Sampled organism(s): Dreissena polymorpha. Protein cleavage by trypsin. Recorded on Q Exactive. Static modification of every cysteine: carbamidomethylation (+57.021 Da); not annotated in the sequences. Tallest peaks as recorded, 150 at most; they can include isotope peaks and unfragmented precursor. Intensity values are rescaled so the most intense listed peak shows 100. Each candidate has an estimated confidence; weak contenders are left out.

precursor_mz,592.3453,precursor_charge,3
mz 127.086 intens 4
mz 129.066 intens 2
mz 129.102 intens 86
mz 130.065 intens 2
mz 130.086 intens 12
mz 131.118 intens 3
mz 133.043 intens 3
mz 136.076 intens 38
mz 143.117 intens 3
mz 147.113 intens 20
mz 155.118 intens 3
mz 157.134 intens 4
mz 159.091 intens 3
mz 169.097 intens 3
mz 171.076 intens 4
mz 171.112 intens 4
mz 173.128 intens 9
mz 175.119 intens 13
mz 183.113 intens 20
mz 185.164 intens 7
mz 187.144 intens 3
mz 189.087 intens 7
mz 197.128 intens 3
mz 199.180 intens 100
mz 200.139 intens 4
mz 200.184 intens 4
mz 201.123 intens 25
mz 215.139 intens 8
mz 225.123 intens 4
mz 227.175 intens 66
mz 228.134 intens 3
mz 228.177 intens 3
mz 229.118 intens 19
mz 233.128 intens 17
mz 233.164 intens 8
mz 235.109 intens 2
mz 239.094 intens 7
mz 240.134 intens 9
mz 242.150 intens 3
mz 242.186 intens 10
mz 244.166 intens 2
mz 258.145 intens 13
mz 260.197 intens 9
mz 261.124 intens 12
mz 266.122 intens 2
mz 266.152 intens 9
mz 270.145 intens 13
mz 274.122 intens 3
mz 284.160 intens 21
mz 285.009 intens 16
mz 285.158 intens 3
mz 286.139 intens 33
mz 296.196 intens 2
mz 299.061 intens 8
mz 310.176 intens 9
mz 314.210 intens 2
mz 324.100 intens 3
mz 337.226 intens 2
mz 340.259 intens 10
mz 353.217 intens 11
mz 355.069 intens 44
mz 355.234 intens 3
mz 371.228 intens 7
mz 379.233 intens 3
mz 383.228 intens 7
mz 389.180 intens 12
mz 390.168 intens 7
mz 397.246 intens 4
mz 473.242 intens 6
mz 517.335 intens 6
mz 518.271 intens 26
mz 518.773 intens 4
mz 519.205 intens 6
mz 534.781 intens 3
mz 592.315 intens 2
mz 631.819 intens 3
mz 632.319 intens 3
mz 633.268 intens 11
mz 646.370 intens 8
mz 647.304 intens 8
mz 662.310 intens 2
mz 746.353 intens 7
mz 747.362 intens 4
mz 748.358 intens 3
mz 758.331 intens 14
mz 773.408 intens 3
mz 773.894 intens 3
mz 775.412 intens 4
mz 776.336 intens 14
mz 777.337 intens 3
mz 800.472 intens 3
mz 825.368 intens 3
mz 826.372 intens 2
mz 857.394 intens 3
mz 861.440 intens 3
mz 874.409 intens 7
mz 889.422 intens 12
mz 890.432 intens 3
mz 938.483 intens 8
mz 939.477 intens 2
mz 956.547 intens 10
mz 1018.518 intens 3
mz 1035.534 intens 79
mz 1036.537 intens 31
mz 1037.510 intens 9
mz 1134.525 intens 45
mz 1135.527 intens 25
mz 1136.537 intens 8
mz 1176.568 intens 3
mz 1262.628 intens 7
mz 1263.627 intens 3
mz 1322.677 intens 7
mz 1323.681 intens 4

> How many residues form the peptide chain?
15 residues.

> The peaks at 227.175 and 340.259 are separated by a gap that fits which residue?
A gap of 113.084 fits leucine or isoleucine (L/I), residue mass 113.084.

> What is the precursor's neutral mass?
Multiplying (m/z − 1.00728) by 3 gives a neutral mass of 1774.014 Da.

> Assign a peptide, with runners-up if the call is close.
LLIISTVPYEEKEIK (high)

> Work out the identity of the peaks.
129.102 [y1-H2O] | 130.086 [y1-NH3] | 136.076 [imm. Y] | 147.113 [y1] | 199.180 [a2] | 200.184 [a2 13C] | 227.175 [b2] | 228.177 [b2 13C] | 242.186 [y2-H2O] | 260.197 [y2] | 340.259 [b3] | 371.228 [y3-H2O] | 390.168 [internal PYE] | 517.335 [y4] | 518.271 [y8^2+] | 518.773 [y8^2+ 13C] | 519.205 [internal PYEE] | 646.370 [y5] | 647.304 [internal PYEEK] | 775.412 [y6] | 938.483 [y7] | 1035.534 [y8] | 1036.537 [y8 13C] | 1322.677 [y11] | 1323.681 [y11 13C]
Likely interfering peptide: LDGLIKPYQLCYYK (3+), giving 229.118 [b2] | 286.139 [b3] | 310.176 [y2] | 473.242 [y3] | 633.268 [y4] | 746.353 [y5] | 874.409 [y6] | 1134.525 [y8] | 1262.628 [y9]